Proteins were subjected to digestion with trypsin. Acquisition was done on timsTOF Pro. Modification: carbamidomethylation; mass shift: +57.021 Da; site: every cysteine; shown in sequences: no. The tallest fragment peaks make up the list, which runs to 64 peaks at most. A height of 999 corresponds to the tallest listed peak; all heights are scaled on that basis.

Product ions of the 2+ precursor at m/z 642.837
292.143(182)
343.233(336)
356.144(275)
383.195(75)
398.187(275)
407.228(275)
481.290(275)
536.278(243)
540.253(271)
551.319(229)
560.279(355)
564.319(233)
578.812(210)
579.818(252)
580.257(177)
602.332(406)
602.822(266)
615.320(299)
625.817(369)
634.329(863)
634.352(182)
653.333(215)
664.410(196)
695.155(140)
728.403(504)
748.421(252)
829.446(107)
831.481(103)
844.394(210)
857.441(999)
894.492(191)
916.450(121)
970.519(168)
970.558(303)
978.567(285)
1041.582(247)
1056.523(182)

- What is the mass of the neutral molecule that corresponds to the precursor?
  (m/z − 1.00728) × 2 = 1283.659 Da.

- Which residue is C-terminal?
  Lysine, K.

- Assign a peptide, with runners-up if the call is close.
    QDALELAHM[+15.9949]LK (high)

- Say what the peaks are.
  - 407.228: y3
- 615.320: y5
- 728.403: y6
- 857.441: y7
- 970.558: y8
- 1041.582: y9
- 578.812: y10^2
- 343.233: y3-64
- 664.410: y6-64
- 634.329: precursor-17^2

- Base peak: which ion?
  The ion at m/z 857.441 is y7, corresponding to the last 7 residues (ELAHMLK), charge 1+.

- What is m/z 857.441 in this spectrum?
  You are looking at y7 at m/z 857.441, which corresponds to the last 7 residues (ELAHMLK), charge 1+.